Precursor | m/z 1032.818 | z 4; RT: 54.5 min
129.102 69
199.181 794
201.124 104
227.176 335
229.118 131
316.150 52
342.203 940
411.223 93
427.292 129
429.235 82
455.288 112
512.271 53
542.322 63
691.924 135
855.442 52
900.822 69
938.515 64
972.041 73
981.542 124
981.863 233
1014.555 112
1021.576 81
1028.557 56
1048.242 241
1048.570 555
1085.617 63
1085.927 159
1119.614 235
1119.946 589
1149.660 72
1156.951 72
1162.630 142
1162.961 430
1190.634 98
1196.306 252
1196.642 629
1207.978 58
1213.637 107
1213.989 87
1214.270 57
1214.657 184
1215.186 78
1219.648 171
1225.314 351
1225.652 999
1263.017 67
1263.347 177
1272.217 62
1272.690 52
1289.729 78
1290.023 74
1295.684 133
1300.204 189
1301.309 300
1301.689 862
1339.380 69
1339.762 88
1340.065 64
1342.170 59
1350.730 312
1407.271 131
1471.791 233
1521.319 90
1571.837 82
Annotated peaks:
691.924  y12^2
972.041  y17^2
1021.576  y18^2 +V
1085.617  y19^2 +K
1149.660  y20^2 +Q
1300.204  y23^2 +GDE
1350.730  y24^2 +T
900.822  y24^3
1407.271  y25^2 +I
938.515  y25^3
1471.791  y26^2 +E
981.542  y26^3
1521.319  y27^2 +V
1014.555  y27^3
1571.837  y28^2 +T
1048.242  y28^3
1085.927  y29^3 +L
1119.614  y30^3 +T
1162.630  y31^3 +E
1196.306  y32^3 +T
1225.314  y33^3 +S
1263.017  y34^3 +L
227.176  b2 +II
342.203  b3 +D
455.288  b4 +L
542.322  b5 +S
855.442  b8-H2O
199.181  a2
427.292  a4
1028.557  precursor-NH3^4
201.124  int(LS)
229.118  int(ID)
316.150  int(DLS)
429.235  int(IDLS)
1048.570  y28^3 13C
1119.946  y30^3 13C
1162.961  y31^3 13C
1196.642  y32^3 13C
1225.652  y33^3 13C
1263.347  y34^3 13C
Possible sequences:
- IIDLSTETLTVEITGDEQKVNAFLDLVRPMGIKEIAR (high, 99%)
Mods: none
Chemical formula: C182H307N47O59S
Calculated monoisotopic mass: 4127.2188 Da
Intensity explained: 75%
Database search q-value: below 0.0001
Protein's organism: Methanococcus maripaludis

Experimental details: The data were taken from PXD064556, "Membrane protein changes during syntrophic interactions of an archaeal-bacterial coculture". The study covers Nitratidesulfovibrio vulgaris str. Hildenborough and Methanococcus maripaludis S2. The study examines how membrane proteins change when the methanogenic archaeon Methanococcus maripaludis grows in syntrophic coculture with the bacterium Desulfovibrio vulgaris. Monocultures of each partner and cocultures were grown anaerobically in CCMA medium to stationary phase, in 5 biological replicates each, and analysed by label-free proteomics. Recorded for this sample: treatment: monoculture; material: whole cells; medium: CCMA medium, anaerobic, 37 °C; time: stationary phase. Enzymatic digestion was performed using trypsin. Acquired on Orbitrap Exploris 480 with HCD.